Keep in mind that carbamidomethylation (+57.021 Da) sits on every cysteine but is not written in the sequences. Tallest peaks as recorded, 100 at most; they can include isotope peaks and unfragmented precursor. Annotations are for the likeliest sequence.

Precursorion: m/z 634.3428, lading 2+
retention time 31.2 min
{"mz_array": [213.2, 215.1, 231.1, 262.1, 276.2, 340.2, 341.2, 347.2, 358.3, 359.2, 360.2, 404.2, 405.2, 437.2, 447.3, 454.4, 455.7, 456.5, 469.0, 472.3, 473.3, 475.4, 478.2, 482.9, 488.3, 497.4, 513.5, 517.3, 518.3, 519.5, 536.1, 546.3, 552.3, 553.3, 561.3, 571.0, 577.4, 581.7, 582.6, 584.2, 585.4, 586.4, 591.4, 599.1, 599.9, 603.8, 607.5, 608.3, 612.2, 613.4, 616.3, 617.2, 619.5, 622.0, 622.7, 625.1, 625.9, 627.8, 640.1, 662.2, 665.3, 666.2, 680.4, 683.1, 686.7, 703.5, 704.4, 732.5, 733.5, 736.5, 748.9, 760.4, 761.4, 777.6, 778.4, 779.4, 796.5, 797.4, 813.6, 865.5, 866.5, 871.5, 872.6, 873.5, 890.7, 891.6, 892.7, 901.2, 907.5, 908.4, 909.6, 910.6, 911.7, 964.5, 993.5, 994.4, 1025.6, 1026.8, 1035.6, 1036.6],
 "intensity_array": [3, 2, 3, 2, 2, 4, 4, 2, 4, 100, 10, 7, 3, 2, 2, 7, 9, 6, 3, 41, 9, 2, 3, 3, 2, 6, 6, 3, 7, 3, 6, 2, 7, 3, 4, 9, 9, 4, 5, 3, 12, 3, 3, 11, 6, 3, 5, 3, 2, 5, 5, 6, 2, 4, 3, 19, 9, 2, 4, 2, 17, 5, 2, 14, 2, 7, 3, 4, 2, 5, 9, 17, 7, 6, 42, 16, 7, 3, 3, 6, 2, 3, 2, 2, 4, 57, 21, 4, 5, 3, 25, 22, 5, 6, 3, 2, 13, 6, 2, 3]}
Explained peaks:
y2 +DK: 262.1
y3 +P: 359.2
y4 +I: 472.3
y5 +L: 585.4
y7 +DL: 813.6
y8 +P: 910.6
y8^2: 455.7
y9 +D: 1025.6
b3 +EID: 358.3
b8: 909.6
b3-H2O: 340.2
b4-H2O: 437.2
b5-H2O: 552.3
b6-H2O: 665.3
b7-H2O: 778.4
b8-H2O: 891.6
a2: 215.1
y3 iso1: 360.2
y4 iso1: 473.3
b5-H2O iso1: 553.3
y5 iso1: 586.4
b6-H2O iso1: 666.2
b7-H2O iso1: 779.4
b8-H2O iso1: 892.7
y8 iso1: 911.7
y9 iso1: 1026.8
What it could be:
- EIDPDLLIPDK - 0.99
Mods: none | Elemental formula: C57H94N12O20 | Calculated monoisotopic mass: 1266.6707 Da | Explained intensity: 56% | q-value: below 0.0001 | Protein: UvrABC system protein A (uvrA, A0A6N3D3I6) | Neutral mass: 1266.671 Da | Residues the ladder does not order: E1-I2, D5-L6, D10-K11

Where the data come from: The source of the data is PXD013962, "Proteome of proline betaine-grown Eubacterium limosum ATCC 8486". The sample originates from Eubacterium limosum. Sample conditions: strain: ATCC 8486; material: cells; medium: defined medium with 50 mM proline betaine; treatment: growth substrate proline betaine. The peptides come from proteins digested with trypsin. MS/MS acquired on Orbitrap Fusion. Fragment m/z values are accurate only to about 0.5.